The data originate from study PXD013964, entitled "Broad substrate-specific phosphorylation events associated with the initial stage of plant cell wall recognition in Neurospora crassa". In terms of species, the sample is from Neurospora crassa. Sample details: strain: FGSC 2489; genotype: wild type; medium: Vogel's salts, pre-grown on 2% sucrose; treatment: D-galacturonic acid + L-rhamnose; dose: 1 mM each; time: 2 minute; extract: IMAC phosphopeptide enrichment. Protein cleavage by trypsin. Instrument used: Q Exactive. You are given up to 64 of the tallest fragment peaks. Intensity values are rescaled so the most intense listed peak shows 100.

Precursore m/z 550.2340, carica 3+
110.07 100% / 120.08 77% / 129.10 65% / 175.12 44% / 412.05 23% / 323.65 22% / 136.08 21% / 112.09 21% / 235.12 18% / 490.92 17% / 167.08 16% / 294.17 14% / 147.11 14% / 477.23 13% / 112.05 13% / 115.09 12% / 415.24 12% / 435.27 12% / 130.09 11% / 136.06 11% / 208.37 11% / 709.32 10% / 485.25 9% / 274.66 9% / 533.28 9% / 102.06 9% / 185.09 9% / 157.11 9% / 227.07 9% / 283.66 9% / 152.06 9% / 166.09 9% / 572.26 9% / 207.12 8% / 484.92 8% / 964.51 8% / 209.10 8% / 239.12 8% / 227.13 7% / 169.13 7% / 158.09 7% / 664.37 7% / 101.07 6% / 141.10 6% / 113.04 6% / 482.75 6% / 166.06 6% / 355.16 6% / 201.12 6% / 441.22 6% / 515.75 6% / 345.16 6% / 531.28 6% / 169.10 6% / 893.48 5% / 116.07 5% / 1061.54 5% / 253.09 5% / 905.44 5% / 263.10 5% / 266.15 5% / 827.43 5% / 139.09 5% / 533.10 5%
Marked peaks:
| m/z | ion |
|---|---|
| 175.12 | y1 +R |
| 441.22 | y3 +HE |
| 572.26 | y4 +M |
| 709.32 | y5 +H |
| 355.16 | y5++ |
| 905.44 | y7 +PV |
| 157.11 | b2++ +RR |
| 158.09 | y1-NH3 |
| 323.65 | b5-H3PO4++ |
| 102.06 | imm(E) |
| 110.07 | imm(H) |
| 112.09 | imm(R-NH3) |
Ranking:
* RRS(+79.97)PS(+79.97)PVHMHER - 99%
Modifications: phosphorylation on S3 and phosphorylation on S5 | Calculated mass: 1647.6855 Da | Precursor error: -3.2 ppm | Matched intensity: 29% | Bond coverage: 6 of 11 | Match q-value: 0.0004 | From protein: DUF8035 domain-containing protein (NCU00627, Q7SI25) | Position in protein: 80-91 | Neutral mass: 1647.680 Da | Order not shown by the fragments: S3-S5, P6-V7, H10-E11